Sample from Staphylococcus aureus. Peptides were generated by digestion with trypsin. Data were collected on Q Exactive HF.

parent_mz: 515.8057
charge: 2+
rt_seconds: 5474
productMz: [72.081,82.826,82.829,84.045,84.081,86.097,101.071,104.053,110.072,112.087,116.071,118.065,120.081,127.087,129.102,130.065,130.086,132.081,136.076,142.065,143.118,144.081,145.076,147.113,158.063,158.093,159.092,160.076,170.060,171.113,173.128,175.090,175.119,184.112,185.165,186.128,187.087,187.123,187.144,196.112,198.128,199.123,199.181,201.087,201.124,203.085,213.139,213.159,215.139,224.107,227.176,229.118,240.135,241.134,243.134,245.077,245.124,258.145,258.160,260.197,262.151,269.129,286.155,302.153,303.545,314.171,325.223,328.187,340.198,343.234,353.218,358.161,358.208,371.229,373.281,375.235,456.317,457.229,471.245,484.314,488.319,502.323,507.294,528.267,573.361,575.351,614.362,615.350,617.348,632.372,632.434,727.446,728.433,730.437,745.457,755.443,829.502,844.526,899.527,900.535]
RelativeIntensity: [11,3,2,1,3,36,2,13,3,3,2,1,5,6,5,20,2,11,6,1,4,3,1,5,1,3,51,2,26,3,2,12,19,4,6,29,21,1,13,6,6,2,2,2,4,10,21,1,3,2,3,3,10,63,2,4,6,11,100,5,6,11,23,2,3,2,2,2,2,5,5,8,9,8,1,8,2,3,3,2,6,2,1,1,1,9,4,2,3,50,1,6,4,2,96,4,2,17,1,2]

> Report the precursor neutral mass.
The value is 1029.597 Da, the product of (m/z − 1.00728) and 2.

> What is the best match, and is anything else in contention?
WVIGSILSR (firm)

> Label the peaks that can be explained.
175.119 y1, 262.151 y2, 375.235 y3, 488.319 y4, 575.351 y5, 632.372 y6, 745.457 y7, 844.526 y8, 286.155 b2, 158.093 y1-NH3, 245.124 y2-NH3, 358.208 y3-NH3, 614.362 y6-H2O, 615.350 y6-NH3, 727.446 y7-H2O, 728.433 y7-NH3, 258.160 a2, 507.294 prec-NH3++, 143.118 internal IG-CO, 171.113 internal IG, 173.128 internal SI-CO, 185.165 internal VI-CO, 199.181 internal IL-CO, 201.124 internal SI, 213.159 internal VI, 227.176 internal IL, 240.135 internal IGS-H2O, 258.145 internal IGS, 371.229 internal IGSI, 72.081 Imm-V, 86.097 Imm-L/I, 112.087 Imm-R-NH3, 159.092 Imm-W
Likely also present: MAVIDELLK (2+), giving 147.113 y1, 203.085 b2, 260.197 y2, 302.153 b3, 373.281 y3, 502.323 y4, 617.348 y5, 730.437 y6, 829.502 y7, 900.535 y8